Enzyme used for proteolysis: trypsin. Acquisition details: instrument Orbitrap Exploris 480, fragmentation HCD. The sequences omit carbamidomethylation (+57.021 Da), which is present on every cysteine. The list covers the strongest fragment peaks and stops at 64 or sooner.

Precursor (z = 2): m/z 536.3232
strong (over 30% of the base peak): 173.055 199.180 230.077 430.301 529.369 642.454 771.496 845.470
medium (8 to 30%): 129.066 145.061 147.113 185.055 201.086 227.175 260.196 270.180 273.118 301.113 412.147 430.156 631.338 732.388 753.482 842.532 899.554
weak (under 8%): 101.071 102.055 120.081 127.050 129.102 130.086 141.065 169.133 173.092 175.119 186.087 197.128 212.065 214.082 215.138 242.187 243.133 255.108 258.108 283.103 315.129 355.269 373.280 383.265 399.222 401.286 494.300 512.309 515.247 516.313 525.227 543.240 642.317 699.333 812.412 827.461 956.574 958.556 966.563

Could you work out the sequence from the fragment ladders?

Neutral precursor mass: 1070.632 Da, from m/z 536.3232 at charge 2+.

y series, C-terminal residue first, counted from water plus a proton (19.018):
y1 175.119: +156.101 = R
y3 401.286: +226.167 = a mass that would fit L/I + L/I
y4 516.313: +115.027 = D
y5 631.338: +115.025 = D
y6 732.388: +101.050 = T
y7 845.470: +113.082 = L/I
y8 958.556: +113.086 = L/I
Step from the last y ion to MH+: 113.08 = L/I

Together the steps give LLLTDD(226.167 Da)R, with each open stretch written as its mass. I and L are not distinguished.

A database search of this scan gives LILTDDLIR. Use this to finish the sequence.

The gap of 226.167 is LI, calculated 226.168.
Total: 1070.634 Da calculated, 1070.632 Da from the precursor.

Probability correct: 99%
Assignments: 175.119 (y1) | 199.180 (a2) | 227.175 (b2) | 401.286 (y3) | 516.313 (y4) | 631.338 (y5) | 732.388 (y6) | 827.461 (y7-H2O) | 845.470 (y7) | 958.556 (y8)
Looks chimeric with: DGGAEIVGLLK (2+, m/z 536.30): 147.113 (y1) | 173.055 (b2) | 230.077 (b3) | 260.196 (y2) | 301.113 (b4) | 373.280 (y3) | 430.156 (b5) | 430.301 (y4) | 529.369 (y5) | 543.240 (b6) | 642.454 (y6) | 699.333 (b8) | 771.496 (y7) | 812.412 (b9) | 842.532 (y8) | 899.554 (y9) | 956.574 (y10)